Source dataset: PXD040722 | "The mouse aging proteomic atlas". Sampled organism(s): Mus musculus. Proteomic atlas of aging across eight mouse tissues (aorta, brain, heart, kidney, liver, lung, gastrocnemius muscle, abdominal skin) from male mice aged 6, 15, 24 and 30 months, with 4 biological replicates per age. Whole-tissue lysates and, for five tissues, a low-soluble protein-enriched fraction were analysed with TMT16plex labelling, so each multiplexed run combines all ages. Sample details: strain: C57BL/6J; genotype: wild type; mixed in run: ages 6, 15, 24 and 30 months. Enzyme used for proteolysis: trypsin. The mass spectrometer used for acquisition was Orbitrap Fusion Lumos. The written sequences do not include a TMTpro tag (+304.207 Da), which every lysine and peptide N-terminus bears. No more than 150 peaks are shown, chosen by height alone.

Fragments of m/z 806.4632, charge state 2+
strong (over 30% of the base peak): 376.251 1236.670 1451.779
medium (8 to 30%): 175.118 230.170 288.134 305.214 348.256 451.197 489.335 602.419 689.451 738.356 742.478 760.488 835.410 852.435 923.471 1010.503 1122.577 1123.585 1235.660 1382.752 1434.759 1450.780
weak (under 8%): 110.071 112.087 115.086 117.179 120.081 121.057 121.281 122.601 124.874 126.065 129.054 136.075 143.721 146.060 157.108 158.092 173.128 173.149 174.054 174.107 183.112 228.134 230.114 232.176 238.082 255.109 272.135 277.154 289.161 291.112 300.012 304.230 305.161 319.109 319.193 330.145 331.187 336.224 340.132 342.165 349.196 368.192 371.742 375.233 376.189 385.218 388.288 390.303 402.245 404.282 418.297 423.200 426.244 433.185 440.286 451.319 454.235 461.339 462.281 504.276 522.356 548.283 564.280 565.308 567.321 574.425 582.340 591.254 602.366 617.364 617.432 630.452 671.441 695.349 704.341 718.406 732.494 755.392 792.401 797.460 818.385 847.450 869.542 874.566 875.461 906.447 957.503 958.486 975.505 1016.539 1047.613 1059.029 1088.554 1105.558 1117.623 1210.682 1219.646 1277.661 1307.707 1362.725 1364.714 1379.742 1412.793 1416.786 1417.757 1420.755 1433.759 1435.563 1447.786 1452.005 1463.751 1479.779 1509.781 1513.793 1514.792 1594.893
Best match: ALLSAPW[Trp->Kynurenin]YLNR [highly likely]
Molecular formula: C69[13C]7H119N17[15N]2O19
Calculated mass: 1610.9105 Da
Explained intensity: 53%
Neutral mass: 1610.912 Da
Assigned peaks:
y1 +R: 175.118
y2 +N: 289.161
y3 +L: 402.245
y4 +Y: 565.308
y6 +PW[Trp->Kynurenin]: 852.435
y7 +A: 923.471
y8 +S: 1010.503
y9 +L: 1123.585
y10 +L: 1236.670
b1 +A: 376.251
b2 +L: 489.335
b3 +L: 602.419
b4 +S: 689.451
b5 +A: 760.488
b7 +PW[Trp->Kynurenin]: 1047.613
b8 +Y: 1210.682
y1-H2O: 157.108
y1-NH3: 158.092
y2-NH3: 272.135
y3-NH3: 385.218
y4-NH3: 548.283
y5-NH3: 738.356
y6-NH3: 835.410
y7-NH3: 906.447
y10-NH3: 1219.646
b4-H2O: 671.441
b5-H2O: 742.478
a1: 348.256
a2: 461.339
a3: 574.425
a5: 732.494
parent-H2O²⁺: 797.460
internal LN: 228.134
internal YL: 277.154
internal PW[Trp->Kynurenin]: 288.134
internal PW[Trp->Kynurenin]Y: 451.197
internal PW[Trp->Kynurenin]YL: 564.280
immonium R-NH3: 112.087
immonium Y: 136.075
cleaved tag: 305.214